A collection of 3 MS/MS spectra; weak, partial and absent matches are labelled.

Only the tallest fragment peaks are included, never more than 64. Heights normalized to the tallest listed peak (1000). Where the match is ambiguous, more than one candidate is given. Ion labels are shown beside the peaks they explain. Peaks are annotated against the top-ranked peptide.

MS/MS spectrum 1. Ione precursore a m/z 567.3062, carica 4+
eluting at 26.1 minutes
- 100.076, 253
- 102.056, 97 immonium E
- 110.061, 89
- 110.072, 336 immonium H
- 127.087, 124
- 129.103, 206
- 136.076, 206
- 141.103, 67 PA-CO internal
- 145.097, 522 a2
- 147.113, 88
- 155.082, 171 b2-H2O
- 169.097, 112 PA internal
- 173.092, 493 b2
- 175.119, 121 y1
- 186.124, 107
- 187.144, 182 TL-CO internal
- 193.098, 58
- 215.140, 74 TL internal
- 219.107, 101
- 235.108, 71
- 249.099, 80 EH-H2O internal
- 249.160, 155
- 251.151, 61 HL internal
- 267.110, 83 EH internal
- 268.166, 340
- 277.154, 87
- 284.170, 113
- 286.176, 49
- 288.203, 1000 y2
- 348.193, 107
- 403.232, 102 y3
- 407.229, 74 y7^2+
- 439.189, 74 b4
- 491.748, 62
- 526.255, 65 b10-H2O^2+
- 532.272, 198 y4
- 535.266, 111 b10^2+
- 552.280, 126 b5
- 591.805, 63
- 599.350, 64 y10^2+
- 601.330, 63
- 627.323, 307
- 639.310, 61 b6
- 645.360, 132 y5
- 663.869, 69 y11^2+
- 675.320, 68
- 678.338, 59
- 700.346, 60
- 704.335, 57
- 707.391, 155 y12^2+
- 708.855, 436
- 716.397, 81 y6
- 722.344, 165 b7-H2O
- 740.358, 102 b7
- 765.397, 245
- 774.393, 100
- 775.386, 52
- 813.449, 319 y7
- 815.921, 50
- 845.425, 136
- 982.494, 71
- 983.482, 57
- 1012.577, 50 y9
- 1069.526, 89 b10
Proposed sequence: ATEHLSTLSEK(+57.02)AKPALEDLR, fair or ATEHLSTLSEKAK(+57.02)PALEDLR, speculative
From protein: Apolipoprotein A-I (APOA1, P02647)
Organism: Homo sapiens

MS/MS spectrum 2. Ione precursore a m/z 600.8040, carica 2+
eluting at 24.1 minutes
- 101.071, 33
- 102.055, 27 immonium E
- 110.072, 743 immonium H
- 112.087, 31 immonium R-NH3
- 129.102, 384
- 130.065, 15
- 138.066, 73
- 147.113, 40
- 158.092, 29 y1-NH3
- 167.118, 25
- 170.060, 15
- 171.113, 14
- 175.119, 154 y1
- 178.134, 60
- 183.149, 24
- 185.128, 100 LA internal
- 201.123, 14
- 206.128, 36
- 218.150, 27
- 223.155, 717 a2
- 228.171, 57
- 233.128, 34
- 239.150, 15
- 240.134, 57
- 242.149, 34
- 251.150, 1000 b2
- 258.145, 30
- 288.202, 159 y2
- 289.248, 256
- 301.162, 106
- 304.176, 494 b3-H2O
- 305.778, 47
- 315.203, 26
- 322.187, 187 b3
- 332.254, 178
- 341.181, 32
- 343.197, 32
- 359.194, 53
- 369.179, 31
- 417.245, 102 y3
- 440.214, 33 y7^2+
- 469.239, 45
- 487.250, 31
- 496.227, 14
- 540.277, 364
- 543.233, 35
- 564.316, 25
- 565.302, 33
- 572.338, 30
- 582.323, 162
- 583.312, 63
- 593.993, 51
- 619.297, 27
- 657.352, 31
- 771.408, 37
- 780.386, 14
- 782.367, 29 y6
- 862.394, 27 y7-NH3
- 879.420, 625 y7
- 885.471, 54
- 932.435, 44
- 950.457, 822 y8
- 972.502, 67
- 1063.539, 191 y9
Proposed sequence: HLAPYSDELR, firm
Error: -0.0 ppm
From protein: Apolipoprotein A-I (APOA1, P02647)
Organism: Homo sapiens
Stretches of unproven order: Y5-D7

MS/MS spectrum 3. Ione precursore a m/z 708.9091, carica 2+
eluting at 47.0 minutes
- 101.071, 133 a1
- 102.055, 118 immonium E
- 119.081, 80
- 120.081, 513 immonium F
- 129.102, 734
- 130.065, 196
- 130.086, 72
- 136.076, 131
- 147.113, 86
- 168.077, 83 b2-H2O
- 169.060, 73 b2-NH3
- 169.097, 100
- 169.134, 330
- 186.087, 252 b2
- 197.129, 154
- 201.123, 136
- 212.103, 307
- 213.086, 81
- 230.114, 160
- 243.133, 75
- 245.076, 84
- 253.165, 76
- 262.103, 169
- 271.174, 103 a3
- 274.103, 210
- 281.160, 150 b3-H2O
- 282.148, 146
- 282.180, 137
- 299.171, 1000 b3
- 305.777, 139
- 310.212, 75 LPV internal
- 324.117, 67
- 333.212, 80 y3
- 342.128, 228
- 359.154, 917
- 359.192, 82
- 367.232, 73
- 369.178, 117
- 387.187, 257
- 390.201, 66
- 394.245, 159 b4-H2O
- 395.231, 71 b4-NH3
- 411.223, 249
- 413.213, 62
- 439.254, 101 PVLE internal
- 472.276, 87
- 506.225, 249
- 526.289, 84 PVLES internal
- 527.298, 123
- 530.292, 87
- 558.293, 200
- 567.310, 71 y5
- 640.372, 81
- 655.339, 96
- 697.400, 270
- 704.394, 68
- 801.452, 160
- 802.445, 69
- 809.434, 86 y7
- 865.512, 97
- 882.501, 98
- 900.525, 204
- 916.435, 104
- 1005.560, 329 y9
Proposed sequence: QGLLPVLESFKVS, firm
Error: +0.9 ppm
From protein: Apolipoprotein A-I (APOA1, P02647)
Organism: Homo sapiens
Stretches of unproven order: Q1-G2, P5-V6, L7-E8, S9-F10, K11-S13

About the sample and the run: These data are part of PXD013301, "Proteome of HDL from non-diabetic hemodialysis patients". Sample species: Homo sapiens. The study characterises the protein composition of HDL particles isolated from plasma of non-diabetic hemodialysis patients and compares it with HDL from healthy potential kidney donors. Label-free quantification identifies HDL proteins that are more or less abundant in hemodialysis patients. Protease used: trypsin. Mass spectrometer: Q Exactive.